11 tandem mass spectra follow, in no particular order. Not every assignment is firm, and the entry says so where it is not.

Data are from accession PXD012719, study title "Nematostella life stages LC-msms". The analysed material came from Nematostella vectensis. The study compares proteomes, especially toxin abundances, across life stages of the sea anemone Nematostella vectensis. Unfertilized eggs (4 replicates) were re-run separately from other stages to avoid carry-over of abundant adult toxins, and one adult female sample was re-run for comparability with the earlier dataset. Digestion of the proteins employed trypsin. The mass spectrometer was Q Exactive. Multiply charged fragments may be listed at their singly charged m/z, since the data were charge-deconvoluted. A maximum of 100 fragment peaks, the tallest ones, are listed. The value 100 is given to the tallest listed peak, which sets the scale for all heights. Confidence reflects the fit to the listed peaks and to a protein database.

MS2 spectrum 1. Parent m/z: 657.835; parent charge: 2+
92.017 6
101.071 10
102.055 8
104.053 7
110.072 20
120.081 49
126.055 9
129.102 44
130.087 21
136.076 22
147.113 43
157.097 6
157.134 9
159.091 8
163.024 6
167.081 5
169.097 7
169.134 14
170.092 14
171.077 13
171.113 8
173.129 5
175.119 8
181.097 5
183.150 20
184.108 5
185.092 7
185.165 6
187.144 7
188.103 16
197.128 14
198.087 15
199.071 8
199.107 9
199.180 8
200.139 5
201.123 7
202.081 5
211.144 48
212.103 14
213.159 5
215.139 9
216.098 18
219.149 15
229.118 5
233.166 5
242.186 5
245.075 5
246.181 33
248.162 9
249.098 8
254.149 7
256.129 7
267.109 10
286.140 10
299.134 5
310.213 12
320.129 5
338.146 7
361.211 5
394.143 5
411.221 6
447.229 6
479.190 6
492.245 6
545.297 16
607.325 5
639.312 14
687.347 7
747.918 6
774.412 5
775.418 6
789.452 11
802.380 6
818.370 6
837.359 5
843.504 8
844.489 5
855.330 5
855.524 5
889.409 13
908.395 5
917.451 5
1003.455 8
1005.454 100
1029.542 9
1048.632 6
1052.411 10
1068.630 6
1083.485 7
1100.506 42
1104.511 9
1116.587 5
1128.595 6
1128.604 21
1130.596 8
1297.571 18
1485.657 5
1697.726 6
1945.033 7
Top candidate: LPVPALDDTMDK
Probability: 90%
Share of listed intensity explained: 27%; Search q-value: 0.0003; Order not shown by the fragments: L1-P2, L6-D11
Matched peaks:
m/z 147.113: y1
m/z 837.359: y7
m/z 908.395: y8
m/z 1005.454: y9
m/z 1104.511: y10
m/z 211.144: b2
m/z 310.213: b3
m/z 129.102: y1-H2O
m/z 130.087: y1-NH3
m/z 183.150: a2
m/z 104.053: imm. M

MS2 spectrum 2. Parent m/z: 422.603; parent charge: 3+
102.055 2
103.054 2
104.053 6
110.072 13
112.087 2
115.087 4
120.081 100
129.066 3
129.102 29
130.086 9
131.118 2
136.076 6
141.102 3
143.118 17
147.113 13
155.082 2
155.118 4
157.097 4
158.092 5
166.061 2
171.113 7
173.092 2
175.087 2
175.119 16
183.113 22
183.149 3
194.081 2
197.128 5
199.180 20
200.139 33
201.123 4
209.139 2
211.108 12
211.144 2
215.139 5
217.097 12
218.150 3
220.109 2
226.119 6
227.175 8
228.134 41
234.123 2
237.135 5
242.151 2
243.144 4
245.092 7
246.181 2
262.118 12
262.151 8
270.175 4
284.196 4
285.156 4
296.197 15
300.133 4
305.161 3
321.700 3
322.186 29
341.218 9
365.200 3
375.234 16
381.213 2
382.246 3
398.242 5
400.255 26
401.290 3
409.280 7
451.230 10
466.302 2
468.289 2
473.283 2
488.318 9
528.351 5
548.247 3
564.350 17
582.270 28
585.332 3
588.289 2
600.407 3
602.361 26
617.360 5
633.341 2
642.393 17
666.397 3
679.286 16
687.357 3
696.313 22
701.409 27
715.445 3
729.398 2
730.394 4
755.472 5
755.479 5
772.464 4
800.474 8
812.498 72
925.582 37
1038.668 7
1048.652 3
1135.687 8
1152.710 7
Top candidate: LNLLGLNKPGVK
Probability: 99%
Share of listed intensity explained: 35%; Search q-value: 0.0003; Order not shown by the fragments: P9-G10
Matched peaks:
m/z 147.113: y1
m/z 246.181: y2
m/z 400.255: y4
m/z 528.351: y5
m/z 642.393: y6
m/z 321.700: y6²⁺
m/z 755.479: y7
m/z 812.498: y8
m/z 925.582: y9
m/z 1038.668: y10
m/z 1152.710: y11
m/z 228.134: b2
m/z 341.218: b3
m/z 129.102: y1-H2O
m/z 130.086: y1-NH3
m/z 382.246: y4-H2O
m/z 398.242: y8-NH3²⁺
m/z 1135.687: y11-NH3
m/z 211.108: b2-NH3
m/z 200.139: a2
m/z 284.196: internal LLG
m/z 285.156: internal GLN

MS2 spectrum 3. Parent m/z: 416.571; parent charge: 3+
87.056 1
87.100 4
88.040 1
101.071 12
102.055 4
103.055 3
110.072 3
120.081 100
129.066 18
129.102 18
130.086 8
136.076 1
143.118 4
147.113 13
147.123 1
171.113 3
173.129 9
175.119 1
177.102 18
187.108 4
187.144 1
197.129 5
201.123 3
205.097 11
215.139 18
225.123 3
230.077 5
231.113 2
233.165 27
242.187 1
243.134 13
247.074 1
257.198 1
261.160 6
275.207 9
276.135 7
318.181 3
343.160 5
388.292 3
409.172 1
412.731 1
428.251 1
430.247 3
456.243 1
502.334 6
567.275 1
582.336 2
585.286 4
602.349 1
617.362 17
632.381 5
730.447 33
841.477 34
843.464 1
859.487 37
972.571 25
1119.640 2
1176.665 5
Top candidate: AGFIELDNLKK
Probability: 99%
Share of listed intensity explained: 88%; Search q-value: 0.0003; Order not shown by the fragments: none
Matched peaks:
m/z 147.113: y1
m/z 275.207: y2
m/z 388.292: y3
m/z 502.334: y4
m/z 617.362: y5
m/z 730.447: y6
m/z 859.487: y7
m/z 430.247: y7²⁺
m/z 972.571: y8
m/z 1119.640: y9
m/z 1176.665: y10
m/z 129.066: b2
m/z 276.135: b3
m/z 129.102: y1-H2O
m/z 130.086: y1-NH3
m/z 257.198: y2-H2O
m/z 841.477: y7-H2O
m/z 101.071: a2
m/z 177.102: internal GF-CO
m/z 205.097: internal GF
m/z 215.139: internal IE-CO
m/z 225.123: internal IE-H2O
m/z 230.077: internal DN
m/z 233.165: internal FI-CO
m/z 242.187: internal LK
m/z 243.134: internal IE
m/z 261.160: internal FI
m/z 318.181: internal GFI
m/z 343.160: internal LDN
m/z 456.243: internal LDNL
m/z 87.056: imm. N
m/z 88.040: imm. D
m/z 102.055: imm. E
m/z 120.081: imm. F

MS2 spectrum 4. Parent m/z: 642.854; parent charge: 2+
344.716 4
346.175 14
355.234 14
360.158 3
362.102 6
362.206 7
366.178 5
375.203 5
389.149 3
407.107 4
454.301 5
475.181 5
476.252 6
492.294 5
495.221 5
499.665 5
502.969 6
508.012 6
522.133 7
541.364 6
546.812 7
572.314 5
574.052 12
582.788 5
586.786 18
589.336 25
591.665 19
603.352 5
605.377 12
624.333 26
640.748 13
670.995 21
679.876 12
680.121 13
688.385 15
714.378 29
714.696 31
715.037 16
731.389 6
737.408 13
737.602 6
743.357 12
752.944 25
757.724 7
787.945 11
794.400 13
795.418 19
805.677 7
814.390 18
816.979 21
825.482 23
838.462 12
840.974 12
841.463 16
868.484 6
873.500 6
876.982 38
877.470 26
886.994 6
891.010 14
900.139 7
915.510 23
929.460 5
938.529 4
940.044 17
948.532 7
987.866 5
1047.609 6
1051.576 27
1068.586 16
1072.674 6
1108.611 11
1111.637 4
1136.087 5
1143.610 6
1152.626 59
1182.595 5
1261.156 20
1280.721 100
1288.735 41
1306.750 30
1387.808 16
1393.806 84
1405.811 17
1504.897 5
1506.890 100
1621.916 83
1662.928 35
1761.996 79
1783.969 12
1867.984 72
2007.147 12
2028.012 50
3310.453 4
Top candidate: unassigned

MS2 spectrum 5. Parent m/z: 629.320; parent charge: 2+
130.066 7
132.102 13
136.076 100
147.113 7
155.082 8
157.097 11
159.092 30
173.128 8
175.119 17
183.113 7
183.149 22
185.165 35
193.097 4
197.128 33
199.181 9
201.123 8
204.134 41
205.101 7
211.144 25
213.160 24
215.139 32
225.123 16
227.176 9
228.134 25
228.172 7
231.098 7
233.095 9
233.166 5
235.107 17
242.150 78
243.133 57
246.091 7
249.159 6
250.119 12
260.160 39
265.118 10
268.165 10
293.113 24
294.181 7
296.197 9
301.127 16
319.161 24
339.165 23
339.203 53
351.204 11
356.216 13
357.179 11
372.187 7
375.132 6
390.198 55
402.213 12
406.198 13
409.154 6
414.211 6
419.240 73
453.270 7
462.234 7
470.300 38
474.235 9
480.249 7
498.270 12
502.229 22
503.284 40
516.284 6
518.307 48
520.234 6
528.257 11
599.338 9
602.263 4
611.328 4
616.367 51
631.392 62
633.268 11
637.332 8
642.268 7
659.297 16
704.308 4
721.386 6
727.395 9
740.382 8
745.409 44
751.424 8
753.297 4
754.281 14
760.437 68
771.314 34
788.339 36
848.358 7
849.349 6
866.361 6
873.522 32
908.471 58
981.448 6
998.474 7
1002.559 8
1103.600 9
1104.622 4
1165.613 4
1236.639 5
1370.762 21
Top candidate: not identified

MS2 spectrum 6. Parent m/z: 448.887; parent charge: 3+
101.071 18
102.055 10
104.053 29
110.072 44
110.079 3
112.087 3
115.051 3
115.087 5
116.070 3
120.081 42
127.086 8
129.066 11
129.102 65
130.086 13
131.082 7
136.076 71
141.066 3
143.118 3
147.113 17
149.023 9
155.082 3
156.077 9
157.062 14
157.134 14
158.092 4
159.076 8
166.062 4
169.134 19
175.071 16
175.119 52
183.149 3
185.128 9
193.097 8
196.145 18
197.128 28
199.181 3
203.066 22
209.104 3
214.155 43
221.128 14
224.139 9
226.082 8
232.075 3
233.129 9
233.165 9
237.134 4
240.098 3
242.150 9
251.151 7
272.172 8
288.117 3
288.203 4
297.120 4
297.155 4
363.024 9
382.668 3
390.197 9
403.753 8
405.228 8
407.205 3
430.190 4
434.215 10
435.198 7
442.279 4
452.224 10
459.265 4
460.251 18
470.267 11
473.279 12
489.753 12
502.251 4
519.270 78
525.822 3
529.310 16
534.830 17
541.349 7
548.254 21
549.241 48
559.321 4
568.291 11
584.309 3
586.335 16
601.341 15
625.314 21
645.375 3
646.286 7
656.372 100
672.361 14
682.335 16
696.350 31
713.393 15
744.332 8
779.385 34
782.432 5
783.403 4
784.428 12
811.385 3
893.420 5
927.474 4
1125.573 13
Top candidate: QSVHNPYAC(+57.02)IR
Probability: 95%
Share of listed intensity explained: 31%; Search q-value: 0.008; Order not shown by the fragments: Q1-H4, A8-C9
Matched peaks:
m/z 175.119: y1
m/z 288.203: y2
m/z 519.270: y4
m/z 682.335: y5
m/z 779.385: y6
m/z 390.197: y6²⁺
m/z 452.224: b4
m/z 158.092: y1-NH3
m/z 297.155: b3-H2O
m/z 434.215: b4-H2O
m/z 435.198: b4-NH3
m/z 548.254: b5-H2O
m/z 549.241: b5-NH3
m/z 101.071: a1
m/z 110.072: imm. H
m/z 112.087: imm. R-NH3
m/z 136.076: imm. Y

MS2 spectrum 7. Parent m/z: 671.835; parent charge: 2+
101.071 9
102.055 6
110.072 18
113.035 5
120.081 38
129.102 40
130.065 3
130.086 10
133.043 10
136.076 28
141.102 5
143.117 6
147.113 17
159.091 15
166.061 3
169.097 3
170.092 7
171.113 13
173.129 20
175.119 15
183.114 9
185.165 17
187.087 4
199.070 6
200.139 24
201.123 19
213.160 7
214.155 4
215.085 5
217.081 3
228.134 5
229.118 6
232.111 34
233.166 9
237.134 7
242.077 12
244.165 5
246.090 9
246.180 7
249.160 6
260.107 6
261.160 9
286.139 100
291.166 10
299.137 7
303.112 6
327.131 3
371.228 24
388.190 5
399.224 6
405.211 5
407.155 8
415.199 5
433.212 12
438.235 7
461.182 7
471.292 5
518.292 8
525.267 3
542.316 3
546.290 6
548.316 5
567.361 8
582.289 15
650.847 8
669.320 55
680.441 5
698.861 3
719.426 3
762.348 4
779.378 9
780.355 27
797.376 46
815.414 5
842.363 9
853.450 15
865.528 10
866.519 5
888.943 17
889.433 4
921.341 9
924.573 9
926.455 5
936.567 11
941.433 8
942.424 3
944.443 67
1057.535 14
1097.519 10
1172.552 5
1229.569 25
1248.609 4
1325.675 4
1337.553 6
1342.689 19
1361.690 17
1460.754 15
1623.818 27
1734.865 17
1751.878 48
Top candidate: not identified

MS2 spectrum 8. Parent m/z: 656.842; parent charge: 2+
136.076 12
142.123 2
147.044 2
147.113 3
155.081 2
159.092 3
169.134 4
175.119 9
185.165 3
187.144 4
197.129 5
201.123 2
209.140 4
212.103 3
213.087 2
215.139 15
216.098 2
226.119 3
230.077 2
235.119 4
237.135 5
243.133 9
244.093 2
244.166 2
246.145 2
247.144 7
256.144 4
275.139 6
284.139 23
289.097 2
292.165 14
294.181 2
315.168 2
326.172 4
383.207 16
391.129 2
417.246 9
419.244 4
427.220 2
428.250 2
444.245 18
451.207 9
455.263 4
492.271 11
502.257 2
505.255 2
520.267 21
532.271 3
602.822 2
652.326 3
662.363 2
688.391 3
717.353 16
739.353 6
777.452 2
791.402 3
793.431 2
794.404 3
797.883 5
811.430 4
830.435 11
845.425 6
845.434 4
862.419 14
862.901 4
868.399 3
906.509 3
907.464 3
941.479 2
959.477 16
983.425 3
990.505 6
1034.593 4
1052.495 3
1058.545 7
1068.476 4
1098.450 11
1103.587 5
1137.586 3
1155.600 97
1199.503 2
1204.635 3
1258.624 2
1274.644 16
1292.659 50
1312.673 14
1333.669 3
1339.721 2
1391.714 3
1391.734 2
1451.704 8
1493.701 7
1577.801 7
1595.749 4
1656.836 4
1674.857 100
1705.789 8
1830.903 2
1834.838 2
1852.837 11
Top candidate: none found

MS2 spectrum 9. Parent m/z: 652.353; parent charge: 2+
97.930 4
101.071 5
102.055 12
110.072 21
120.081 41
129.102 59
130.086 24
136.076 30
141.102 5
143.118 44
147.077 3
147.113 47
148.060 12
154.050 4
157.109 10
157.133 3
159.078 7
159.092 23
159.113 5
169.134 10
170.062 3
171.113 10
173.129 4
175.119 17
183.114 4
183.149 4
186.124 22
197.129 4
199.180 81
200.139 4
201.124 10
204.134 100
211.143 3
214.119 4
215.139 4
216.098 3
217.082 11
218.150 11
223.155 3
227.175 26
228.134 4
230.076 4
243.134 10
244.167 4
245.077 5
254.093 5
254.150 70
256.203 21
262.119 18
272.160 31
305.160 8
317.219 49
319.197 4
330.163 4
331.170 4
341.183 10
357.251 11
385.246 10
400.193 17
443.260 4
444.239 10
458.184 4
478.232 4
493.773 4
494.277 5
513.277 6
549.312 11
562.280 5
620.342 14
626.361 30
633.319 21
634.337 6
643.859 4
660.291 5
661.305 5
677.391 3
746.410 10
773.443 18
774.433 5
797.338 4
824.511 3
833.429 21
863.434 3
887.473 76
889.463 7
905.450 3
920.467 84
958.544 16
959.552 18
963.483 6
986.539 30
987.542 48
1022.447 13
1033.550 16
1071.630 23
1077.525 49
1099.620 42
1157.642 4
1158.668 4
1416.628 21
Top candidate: ILNDDLAMTVAK
Probability: 80%
Matched peaks:
m/z 147.113: y1
m/z 218.150: y2
m/z 317.219: y3
m/z 549.312: y5
m/z 620.342: y6
m/z 963.483: y9
m/z 1077.525: y10
m/z 227.175: b2
m/z 129.102: y1-H2O
m/z 130.086: y1-NH3
m/z 200.139: y2-H2O
m/z 201.124: y2-NH3
m/z 199.180: a2

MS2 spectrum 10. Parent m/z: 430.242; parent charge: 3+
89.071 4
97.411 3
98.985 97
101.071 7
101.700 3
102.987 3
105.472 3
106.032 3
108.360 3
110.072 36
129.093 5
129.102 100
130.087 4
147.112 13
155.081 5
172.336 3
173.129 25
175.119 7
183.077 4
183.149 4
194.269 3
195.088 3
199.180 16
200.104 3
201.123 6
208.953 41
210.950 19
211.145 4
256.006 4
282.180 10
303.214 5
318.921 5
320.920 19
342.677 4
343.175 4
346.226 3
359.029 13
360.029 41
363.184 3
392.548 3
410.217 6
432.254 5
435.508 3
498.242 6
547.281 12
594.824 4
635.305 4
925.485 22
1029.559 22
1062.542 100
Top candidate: LLHGALHDEKR
Probability: 90%
Share of listed intensity explained: 30%; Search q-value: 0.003; Order not shown by the fragments: G4-L6
Matched peaks:
m/z 175.119: y1
m/z 303.214: y2
m/z 432.254: y3
m/z 547.281: y4
m/z 342.677: y5²⁺
m/z 925.485: y8
m/z 1062.542: y9
m/z 392.548: y10³⁺
m/z 346.226: b3-H2O
m/z 199.180: a2
m/z 110.072: imm. H

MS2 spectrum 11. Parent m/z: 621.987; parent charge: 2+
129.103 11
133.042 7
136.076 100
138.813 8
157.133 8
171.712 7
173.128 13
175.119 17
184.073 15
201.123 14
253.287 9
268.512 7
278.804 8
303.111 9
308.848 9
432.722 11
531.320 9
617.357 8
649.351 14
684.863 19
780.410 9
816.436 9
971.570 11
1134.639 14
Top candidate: unassigned